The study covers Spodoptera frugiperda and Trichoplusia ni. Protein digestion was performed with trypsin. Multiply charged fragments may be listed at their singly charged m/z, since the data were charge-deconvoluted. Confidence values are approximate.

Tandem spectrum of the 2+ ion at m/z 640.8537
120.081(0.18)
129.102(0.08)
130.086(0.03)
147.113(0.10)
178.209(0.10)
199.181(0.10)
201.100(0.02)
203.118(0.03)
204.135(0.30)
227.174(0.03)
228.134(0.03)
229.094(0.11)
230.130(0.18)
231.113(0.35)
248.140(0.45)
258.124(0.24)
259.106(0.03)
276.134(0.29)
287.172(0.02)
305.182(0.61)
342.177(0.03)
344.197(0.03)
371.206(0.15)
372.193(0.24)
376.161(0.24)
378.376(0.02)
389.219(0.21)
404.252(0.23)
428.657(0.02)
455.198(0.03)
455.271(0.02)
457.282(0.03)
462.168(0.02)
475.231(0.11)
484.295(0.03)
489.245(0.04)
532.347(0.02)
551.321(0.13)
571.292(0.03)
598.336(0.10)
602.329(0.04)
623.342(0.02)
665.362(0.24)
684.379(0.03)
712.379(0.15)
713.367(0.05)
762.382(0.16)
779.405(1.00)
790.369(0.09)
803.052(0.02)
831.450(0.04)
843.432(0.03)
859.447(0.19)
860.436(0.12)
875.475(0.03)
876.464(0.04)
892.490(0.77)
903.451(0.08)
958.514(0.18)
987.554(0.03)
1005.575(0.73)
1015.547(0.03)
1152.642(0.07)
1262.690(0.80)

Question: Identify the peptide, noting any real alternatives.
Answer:
* QFLINNFVTGK (99%)

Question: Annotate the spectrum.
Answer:
  120.081 Imm-F
  129.102 y1-H2O
  130.086 y1-NH3
  147.113 y1
  199.181 int LI-CO
  201.100 int NN-CO
  204.135 y2
  227.174 int LI
  228.134 int IN
  229.094 int NN
  248.140 a2
  258.124 b2-H2O
  259.106 b2-NH3
  276.134 b2
  287.172 y3-H2O
  305.182 y3
  342.177 int INN
  371.206 b3-H2O
  372.193 b3-NH3
  376.161 int NNF
  389.219 b3
  404.252 y4
  475.231 int NNFV
  484.295 b4-H2O
  489.245 int INNF
  551.321 y5
  598.336 b5-H2O
  665.362 y6
  712.379 b6-H2O
  713.367 b6-NH3
  762.382 y7-NH3
  779.405 y7
  859.447 b7-H2O
  860.436 b7-NH3
  892.490 y8
  958.514 b8-H2O
  1005.575 y9
  1152.642 y10